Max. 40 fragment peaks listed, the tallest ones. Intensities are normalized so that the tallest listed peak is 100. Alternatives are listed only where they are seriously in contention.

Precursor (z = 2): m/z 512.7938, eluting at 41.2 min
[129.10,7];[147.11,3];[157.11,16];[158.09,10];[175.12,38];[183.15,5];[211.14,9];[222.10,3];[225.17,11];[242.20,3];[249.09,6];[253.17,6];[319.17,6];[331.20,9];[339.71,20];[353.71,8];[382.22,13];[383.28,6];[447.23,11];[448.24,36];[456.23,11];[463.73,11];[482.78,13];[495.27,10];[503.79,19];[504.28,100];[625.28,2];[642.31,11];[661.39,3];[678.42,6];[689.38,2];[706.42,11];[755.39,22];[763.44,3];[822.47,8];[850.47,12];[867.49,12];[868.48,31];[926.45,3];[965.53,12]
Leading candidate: RLLWHGSR
Estimated probability: 0.99
Mods: none
Elemental formula: C46H73N17O10
Intensity explained: 65%
Bonds covered: 7 of 7
From protein: Poly [ADP-ribose] polymerase 1 (PARP1, P09874)
Position in protein: 858-865
Organism: Homo sapiens
Precursor neutral mass: 1023.573 Da
Interpreted peaks: 175.12 -> y1 +R, 319.17 -> y3 +GS, 456.23 -> y4 +H, 642.31 -> y5 +W, 755.39 -> y6 +L, 868.48 -> y7 +L, 383.28 -> b3 +RLL, 706.42 -> b5 +WH, 353.71 -> b5^2+, 763.44 -> b6 +G, 382.22 -> b6^2+, 850.47 -> b7 +S, 157.11 -> y1-18, 158.09 -> y1-17, 625.28 -> y5-17, 253.17 -> b2-17, 689.38 -> b5-17, 242.20 -> a2, 678.42 -> a5, 822.47 -> a7, 503.79 -> p-18^2+, 504.28 -> p-17^2+

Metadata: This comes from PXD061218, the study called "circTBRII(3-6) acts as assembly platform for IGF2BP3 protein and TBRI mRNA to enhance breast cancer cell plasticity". The origin of the sample is Homo sapiens. Cleaved with trypsin. Spectra from Orbitrap Exploris 480, fragmentation method HCD.